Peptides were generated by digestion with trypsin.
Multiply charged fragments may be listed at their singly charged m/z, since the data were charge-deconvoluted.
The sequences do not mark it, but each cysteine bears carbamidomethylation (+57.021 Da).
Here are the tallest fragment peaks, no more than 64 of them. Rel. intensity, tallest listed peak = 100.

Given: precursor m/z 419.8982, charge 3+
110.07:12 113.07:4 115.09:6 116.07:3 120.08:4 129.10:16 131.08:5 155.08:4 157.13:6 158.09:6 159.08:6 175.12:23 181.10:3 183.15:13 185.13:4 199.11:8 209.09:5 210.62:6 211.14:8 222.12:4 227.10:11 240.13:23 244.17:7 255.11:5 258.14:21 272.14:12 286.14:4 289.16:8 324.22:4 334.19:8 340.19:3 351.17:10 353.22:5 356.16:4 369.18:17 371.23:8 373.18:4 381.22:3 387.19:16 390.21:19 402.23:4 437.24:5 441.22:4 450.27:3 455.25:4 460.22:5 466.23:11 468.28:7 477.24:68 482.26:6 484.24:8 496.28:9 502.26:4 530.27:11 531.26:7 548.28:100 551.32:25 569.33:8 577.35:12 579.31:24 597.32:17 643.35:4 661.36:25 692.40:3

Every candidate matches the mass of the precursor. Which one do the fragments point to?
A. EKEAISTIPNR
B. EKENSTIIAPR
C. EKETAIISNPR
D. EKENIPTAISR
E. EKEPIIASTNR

Candidate E: EKEPIIASTNR. The matched b and y ions number 4 for A, 3 for B, 3 for C, 3 for D and 10 for E.

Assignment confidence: 0.99
Fragment assignments: 175.12 [y1] | 289.16 [y2] | 390.21 [y3] | 477.24 [y4] | 548.28 [y5] | 661.36 [y6] | 334.19 [y9 3+] | 258.14 [b2] | 387.19 [b3] | 484.24 [b4] | 597.32 [b5] | 158.09 [y1-NH3] | 272.14 [y2-NH3] | 373.18 [y3-NH3] | 460.22 [y4-NH3] | 530.27 [y5-H2O] | 643.35 [y6-H2O] | 240.13 [b2-H2O] | 369.18 [b3-H2O] | 466.23 [b4-H2O] | 579.31 [b5-H2O] | 692.40 [b6-H2O] | 569.33 [a5] | 131.08 [int. AS-CO] | 157.13 [int. IA-CO] | 159.08 [int. AS] | 183.15 [int. PI-CO] | 185.13 [int. IA] | 199.11 [int. EP-CO] | 209.09 [int. EP-H2O] | 211.14 [int. PI] | 227.10 [int. EP] | 340.19 [int. EPI] | 468.28 [int. KEPI]